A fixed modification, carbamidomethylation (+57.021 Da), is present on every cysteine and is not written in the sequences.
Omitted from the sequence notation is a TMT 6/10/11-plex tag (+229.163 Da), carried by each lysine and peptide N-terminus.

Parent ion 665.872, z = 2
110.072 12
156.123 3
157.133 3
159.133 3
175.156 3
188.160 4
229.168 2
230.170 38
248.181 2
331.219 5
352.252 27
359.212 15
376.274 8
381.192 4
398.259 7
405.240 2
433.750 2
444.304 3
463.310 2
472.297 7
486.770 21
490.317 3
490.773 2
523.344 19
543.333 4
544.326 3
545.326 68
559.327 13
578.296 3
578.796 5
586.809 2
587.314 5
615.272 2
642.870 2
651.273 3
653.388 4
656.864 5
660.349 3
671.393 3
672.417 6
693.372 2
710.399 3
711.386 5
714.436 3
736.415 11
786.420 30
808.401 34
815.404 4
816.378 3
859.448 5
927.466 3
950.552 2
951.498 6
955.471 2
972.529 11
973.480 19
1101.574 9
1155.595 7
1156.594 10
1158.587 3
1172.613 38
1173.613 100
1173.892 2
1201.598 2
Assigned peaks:
whole tag: 230.170
b5: 808.401
y6++: 486.770
y2: 523.344
b1: 359.212
y6: 972.529
y1: 376.274
b2: 472.297
a1: 331.219
y5: 859.448
prec-H2O++: 656.864
b3: 543.333
b4-H2O: 653.388
b4: 671.393
a2: 444.304
y3: 660.349
b6: 955.471
Possible identities:
1) EIAQDFK + a sodium ion in place of a proton (+21.982 Da) (site open) (90%)
Neutral mass: 1329.729 Da

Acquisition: The sample derives from Gallus gallus. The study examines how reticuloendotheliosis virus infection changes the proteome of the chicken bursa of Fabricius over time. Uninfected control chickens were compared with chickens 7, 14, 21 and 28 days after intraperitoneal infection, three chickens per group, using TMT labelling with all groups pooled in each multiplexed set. Experimental condition: strain: specific-pathogen-free chicken; material: bursa of Fabricius; fraction: 8. The proteins underwent trypsin digestion. Acquisition: HCD on Q Exactive Plus.